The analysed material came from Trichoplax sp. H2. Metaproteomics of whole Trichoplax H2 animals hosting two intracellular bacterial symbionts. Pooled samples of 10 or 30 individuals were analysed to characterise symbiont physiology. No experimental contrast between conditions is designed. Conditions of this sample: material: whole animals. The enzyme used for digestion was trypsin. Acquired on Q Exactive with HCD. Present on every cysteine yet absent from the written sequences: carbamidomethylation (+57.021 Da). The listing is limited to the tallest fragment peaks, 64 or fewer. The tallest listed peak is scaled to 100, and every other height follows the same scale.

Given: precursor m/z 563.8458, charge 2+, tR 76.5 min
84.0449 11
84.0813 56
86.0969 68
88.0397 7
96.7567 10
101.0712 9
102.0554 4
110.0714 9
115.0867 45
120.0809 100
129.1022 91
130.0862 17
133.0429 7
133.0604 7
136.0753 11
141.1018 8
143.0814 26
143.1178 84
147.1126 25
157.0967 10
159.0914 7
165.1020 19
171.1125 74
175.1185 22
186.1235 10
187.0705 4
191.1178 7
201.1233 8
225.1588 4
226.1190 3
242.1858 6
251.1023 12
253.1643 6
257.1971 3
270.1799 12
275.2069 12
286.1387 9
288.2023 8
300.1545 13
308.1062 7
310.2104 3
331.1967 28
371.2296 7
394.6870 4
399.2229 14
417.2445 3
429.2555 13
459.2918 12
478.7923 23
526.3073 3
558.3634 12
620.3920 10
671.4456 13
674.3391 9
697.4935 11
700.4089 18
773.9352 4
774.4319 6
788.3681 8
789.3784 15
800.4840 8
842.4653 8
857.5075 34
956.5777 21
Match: AVVGELVKPSK, probability 0.99
Modifications: none
Theoretical neutral mass: 1125.6758 Da
Explained intensity: 57%
Bonds covered: 8 of 10
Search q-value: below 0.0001
Observed mass: 1125.677 Da
Order taken from the database: A1-V2, P9-S10
Peak annotations:
84.0449 11 imm E-H2O
84.0813 56 imm K-NH3
86.0969 68 imm L/I
88.0397 7 ?
96.7567 10 ?
101.0712 9 ?
102.0554 4 imm E
110.0714 9 ?
115.0867 45 ?
120.0809 100 ?
129.1022 91 y1-H2O
130.0862 17 y1-NH3
133.0429 7 ?
133.0604 7 ?
136.0753 11 ?
141.1018 8 ?
143.0814 26 ?
143.1178 84 a2
147.1126 25 y1
157.0967 10 ?
159.0914 7 ?
165.1020 19 ?
171.1125 74 b2
175.1185 22 ?
186.1235 10 ?
187.0705 4 ?
191.1178 7 ?
201.1233 8 ?
225.1588 4 ?
226.1190 3 ?
242.1858 6 a3
251.1023 12 ?
253.1643 6 ?
257.1971 3 ?
270.1799 12 b3
275.2069 12 ?
286.1387 9 int(VGE)
288.2023 8 ?
300.1545 13 int(GEL)
308.1062 7 ?
310.2104 3 ?
331.1967 28 y3
371.2296 7 ?
394.6870 4 ?
399.2229 14 int(VGEL)
417.2445 3 ?
429.2555 13 y8 2+
459.2918 12 y4
478.7923 23 y9 2+
526.3073 3 ?
558.3634 12 y5
620.3920 10 ?
671.4456 13 y6
674.3391 9 ?
697.4935 11 ?
700.4089 18 ?
773.9352 4 ?
774.4319 6 ?
788.3681 8 ?
789.3784 15 ?
800.4840 8 y7
842.4653 8 ?
857.5075 34 y8
956.5777 21 y9